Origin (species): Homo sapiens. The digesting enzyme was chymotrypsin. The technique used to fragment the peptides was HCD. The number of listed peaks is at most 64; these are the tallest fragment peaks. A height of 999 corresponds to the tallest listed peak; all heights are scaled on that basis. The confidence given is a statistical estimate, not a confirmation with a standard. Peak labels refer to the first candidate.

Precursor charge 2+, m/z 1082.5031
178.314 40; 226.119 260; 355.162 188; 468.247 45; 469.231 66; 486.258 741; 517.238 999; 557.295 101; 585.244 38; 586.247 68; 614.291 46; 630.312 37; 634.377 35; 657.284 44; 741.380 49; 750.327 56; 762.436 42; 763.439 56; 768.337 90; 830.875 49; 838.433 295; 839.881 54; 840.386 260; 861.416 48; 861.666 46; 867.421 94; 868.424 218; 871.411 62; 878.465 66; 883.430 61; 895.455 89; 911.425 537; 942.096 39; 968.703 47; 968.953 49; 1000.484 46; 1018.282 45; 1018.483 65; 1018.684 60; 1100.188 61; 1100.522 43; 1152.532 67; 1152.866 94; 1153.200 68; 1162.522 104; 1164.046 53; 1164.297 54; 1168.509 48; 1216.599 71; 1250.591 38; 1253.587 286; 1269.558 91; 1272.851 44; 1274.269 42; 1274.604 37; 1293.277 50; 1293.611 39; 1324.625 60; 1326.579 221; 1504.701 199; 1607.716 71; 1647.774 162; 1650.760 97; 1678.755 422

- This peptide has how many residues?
  Residues: 21.

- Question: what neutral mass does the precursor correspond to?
  2162.992 Da, i.e. (m/z − 1.00728) × 2.

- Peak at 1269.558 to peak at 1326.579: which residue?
  The peaks are 57.021 apart, matching glycine (G) with residue mass 57.021.

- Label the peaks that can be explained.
  486.26: y4 | 557.30: y5 +A | 741.38: y7 +PS | 838.43: y8 +P | 895.46: y9 +G | 1253.59: y12 +PC[Carbamidomethyl]T | 1324.63: y13 +A | 1647.77: y16 +PPE | 517.24: b5 | 614.29: b6 +P | 840.39: b8 +PE | 911.43: b9 +A | 1168.51: b11 +PC[Carbamidomethyl] | 1269.56: b12 +T | 1326.58: b13 +G | 1607.72: b16 +PPS | 1678.76: b17 +A | 839.88: b17++ | 468.25: y4-H2O | 469.23: y4-NH3 | 830.88: b17-H2O++ | 883.43: a9 | 1650.76: a17 | 226.12: int PQ | 355.16: int PQE

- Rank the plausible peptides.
  RASSDPPEAPC[Carbamidomethyl]TGPPSAPQEL - 99%

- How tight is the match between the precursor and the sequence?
  With a calculated m/z of 1082.5024, the error comes to +0.6 ppm.

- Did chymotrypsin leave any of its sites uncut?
  No site was missed.

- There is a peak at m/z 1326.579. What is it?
  Assignment for m/z 1326.579: b13, i.e. the first 13 residues (RASSDPPEAPCTG), charge 1+.